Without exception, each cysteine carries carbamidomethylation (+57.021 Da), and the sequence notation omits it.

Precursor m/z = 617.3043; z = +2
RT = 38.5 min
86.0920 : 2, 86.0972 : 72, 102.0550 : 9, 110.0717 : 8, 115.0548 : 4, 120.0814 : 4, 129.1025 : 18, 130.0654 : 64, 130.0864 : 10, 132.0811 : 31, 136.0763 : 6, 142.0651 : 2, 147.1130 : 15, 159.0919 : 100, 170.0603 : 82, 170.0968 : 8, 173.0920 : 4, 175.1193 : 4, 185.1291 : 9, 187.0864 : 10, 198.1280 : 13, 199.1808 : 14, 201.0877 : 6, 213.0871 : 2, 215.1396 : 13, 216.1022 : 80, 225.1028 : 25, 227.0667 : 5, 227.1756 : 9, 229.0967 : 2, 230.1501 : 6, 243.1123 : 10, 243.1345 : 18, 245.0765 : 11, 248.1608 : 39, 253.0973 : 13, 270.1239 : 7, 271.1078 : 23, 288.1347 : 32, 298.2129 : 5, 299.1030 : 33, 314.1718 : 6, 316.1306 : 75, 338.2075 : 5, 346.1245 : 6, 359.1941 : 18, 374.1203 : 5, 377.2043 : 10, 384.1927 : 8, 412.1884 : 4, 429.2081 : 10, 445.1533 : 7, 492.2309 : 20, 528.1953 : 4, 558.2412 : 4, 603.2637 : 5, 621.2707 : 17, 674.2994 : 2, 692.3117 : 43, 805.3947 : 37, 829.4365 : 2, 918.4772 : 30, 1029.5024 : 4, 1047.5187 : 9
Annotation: 86.0972 -> imm(L/I), 102.0550 -> imm(E), 129.1025 -> y1-H2O, 130.0864 -> y1-NH3, 147.1130 -> y1, 159.0919 -> imm(W), 173.0920 -> internal-AE-CO, 185.1291 -> internal-IA, 199.1808 -> internal-II-CO, 201.0877 -> internal-AE, 215.1396 -> internal-EI-CO, 227.0667 -> internal-ED-H2O, 227.1756 -> internal-II, 230.1501 -> y2-H2O, 243.1345 -> internal-EI, 245.0765 -> internal-ED, 248.1608 -> y2, 288.1347 -> a2, 298.2129 -> internal-IIA, 314.1718 -> internal-IAE, 316.1306 -> b2, 346.1245 -> internal-DET, 359.1941 -> y3-H2O, 374.1203 -> internal-EDE, 377.2043 -> y3, 429.2081 -> b3, 492.2309 -> y4, 603.2637 -> y5-H2O, 621.2707 -> y5, 674.2994 -> y6-H2O, 692.3117 -> y6, 805.3947 -> y7, 918.4772 -> y8, 1029.5024 -> y9-H2O, 1047.5187 -> y9
ID: WEIIAEDETK (confidence 99%)
Modified residues: none; Molecular formula: C55H84N12O20; Calculated mass: 1232.5925 Da; Precursor mass error: +1.3 ppm; Share of listed intensity explained: 60%; Cleavages seen: 9 of 9; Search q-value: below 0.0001; Protein match: Transcription initiation factor TFIID subunit 7 (TAF7, Q15545); Protein positions: 181-190; Neutral mass: 1232.594 Da; Residues whose order the peaks leave open: none

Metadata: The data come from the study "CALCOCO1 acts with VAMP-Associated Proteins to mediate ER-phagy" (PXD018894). Material from Homo sapiens was analysed. Recorded for this sample: strain: Flp-In T-REx HEK293; material: cell lysate; genotype: stable expression of EGFP-CALCOCO1; treatment: bait: EGFP-CALCOCO1; extract: GFP immunoprecipitate. Proteins were proteolysed with trypsin. Instrument: Q Exactive; fragmentation: HCD.